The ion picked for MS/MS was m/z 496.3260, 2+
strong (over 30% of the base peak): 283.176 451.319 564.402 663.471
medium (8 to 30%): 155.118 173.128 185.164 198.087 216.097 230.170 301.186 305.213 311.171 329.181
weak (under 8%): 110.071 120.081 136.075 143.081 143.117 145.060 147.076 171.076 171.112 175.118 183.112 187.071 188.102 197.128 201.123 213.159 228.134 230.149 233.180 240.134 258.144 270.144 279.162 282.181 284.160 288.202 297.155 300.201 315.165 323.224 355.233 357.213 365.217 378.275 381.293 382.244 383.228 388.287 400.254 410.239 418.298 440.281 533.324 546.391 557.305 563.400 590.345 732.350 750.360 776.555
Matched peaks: 564.40 is y2 | 451.32 is y1 | 663.47 is y3 | 216.10 is b3 | 311.17 is b4-H2O | 198.09 is b3-H2O | 301.19 is a4 | 173.13 is int. SI-CO | 305.21 is whole tag | 329.18 is b4 | 185.16 is int. IV-CO | 240.13 is int. GSI-H2O | 201.12 is int. SI | 188.10 is a3 | 258.14 is int. GSI | 213.16 is int. IV | 410.24 is b5-H2O | 183.11 is int. SI-H2O | 357.21 is int. GSIV | 145.06 is int. GS | 546.39 is y2-H2O | 776.56 is y4
Proposed sequence: AGSIVLK[+304.2071], 90%
Mods: a TMTpro tag on K7 | Chemical formula: C39[13C]7H83N9[15N]2O12 | Bond coverage: 4 of 6 | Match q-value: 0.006 | Residues the ladder does not order: A1-S3

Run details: Species of origin: Homo sapiens. Proteolysis: trypsin. Recorded with HCD fragmentation (instrument: Orbitrap Exploris 480).